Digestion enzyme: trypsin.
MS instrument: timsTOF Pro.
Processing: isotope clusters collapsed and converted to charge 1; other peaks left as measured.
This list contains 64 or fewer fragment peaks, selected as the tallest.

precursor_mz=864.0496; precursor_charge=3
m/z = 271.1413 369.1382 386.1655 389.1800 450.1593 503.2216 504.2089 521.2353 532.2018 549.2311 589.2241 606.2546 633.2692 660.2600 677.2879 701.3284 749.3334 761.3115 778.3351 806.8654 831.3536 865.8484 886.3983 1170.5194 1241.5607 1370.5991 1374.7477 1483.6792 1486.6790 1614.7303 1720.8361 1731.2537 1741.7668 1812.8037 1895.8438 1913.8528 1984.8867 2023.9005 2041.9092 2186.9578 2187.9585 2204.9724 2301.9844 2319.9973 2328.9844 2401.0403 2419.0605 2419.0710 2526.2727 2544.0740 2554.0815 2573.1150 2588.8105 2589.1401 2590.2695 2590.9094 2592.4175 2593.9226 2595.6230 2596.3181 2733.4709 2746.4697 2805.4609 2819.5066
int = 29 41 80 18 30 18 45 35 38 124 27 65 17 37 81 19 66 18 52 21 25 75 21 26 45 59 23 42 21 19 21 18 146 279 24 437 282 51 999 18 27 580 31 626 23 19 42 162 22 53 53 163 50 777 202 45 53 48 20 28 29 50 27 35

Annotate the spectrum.
mz,ion
749.3334,y7+
886.3983,y8+
1170.5194,y10+
1241.5607,y11+
1370.5991,y12+
1483.6792,y13+
806.8654,y14++
1741.7668,y15+
1812.8037,y16+
1913.8528,y17+
1984.8867,y18+
2041.9092,y19+
2204.9724,y20+
2319.9973,y21+
2419.0710,y22+
271.1413,b3+
386.1655,b4+
549.2311,b5+
606.2546,b6+
677.2879,b7+
778.3351,b8+
2301.9844,b22+
1895.8438,y17-H2O+
2023.9005,y19-H2O+
2186.9578,y20-H2O+
2187.9585,y20-NH3+
2401.0403,y22-H2O+
369.1382,b4-NH3+
532.2018,b5-NH3+
589.2241,b6-NH3+
660.2600,b7-NH3+
761.3115,b8-NH3+
831.3536,b9-H2O+
521.2353,a5+

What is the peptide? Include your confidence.
GNVDYGATAEELEAHFHGC[Carbamidomethyl]GSVNR, probability 99%

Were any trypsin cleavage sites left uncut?
Count: 0.

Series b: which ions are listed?
b3, b4, b5, b6, b7, b8 and b22.

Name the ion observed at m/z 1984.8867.
m/z 1984.8867 corresponds to y18+, i.e. the last 18 residues (ATAEELEAHFHGCGSVNR), charge 1+.

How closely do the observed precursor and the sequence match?
m/z calculated: 864.0507. Resulting error: -1.3 ppm.